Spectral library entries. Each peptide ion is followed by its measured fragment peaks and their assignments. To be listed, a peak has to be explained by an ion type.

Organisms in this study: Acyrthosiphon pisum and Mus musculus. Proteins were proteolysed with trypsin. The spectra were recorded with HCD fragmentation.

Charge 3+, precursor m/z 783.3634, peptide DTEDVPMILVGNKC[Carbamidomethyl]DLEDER
133.043:257 = immonium C(cam)
175.119:840 = y1
189.087:505 = a2
199.071:352 = b2-H2O
217.082:409 = b2
304.162:539 = y2
328.114:270 = b3-H2O
461.152:351 = b4
661.315:224 = y5
894.935:394 = y15++
936.373:238 = y7
1235.533:999 = y10
1334.601:566 = y11
1447.686:428 = y12
Confidence: firm, 99%

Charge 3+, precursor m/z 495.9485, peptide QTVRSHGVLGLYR
110.071:391 = immonium H
112.087:58 = immonium R-NH3
136.076:364 = immonium Y
158.092:112 = y1-NH3
175.119:375 = y1
321.156:208 = y2-NH3
338.183:70 = y2
346.185:92 = b6-H2O++
346.677:291 = b6-NH3++
355.191:50 = b6++
374.696:271 = b7-H2O++
375.188:444 = b7-NH3++
383.701:212 = b7++
424.231:80 = b8-H2O++
424.722:52 = b8-NH3++
451.267:73 = y3
468.256:83 = b4-NH3
489.944:171 = parent-H2O+++
491.261:51 = y4-NH3
508.288:784 = y4
555.288:119 = b5-NH3
570.817:46 = y10-NH3++
579.329:55 = y10++
604.345:54 = y5-NH3
621.372:999 = y5
628.865:220 = y11++
679.389:284 = y12++
692.347:57 = b6-NH3
720.440:189 = y6
749.368:217 = b7-NH3
766.395:102 = b7
777.461:478 = y7
1001.554:77 = y9
Confidence: firm, 99%